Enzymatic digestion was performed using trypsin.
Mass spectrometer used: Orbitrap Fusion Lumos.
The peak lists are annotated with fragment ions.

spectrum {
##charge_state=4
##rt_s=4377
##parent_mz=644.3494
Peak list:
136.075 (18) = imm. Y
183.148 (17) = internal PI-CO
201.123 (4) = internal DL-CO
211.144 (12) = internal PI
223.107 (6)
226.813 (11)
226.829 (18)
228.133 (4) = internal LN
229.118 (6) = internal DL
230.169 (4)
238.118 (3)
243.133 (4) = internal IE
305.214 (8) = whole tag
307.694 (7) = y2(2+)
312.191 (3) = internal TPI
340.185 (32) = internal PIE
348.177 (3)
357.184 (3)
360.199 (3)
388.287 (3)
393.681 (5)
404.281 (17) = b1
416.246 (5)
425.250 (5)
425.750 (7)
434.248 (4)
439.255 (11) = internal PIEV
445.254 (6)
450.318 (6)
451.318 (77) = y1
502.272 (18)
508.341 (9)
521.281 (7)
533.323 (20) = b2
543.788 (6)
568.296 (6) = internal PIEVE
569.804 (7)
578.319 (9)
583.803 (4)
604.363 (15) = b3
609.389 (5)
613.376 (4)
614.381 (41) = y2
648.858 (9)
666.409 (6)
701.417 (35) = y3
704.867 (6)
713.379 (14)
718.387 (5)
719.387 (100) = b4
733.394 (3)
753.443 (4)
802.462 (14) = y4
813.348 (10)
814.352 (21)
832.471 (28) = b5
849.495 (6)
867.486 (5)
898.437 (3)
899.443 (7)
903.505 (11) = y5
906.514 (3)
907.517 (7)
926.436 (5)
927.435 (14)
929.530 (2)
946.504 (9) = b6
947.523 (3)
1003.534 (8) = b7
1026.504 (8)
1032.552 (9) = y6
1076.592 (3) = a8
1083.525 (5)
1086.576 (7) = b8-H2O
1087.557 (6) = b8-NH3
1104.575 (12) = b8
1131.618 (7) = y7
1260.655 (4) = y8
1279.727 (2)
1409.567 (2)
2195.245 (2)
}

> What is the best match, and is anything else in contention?
1. (+304.21)-VEADLNGTPIEVETTSYK(+304.21), 0.99

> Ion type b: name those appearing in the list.
b1, b2, b3, b4, b5, b6, b7 and b8.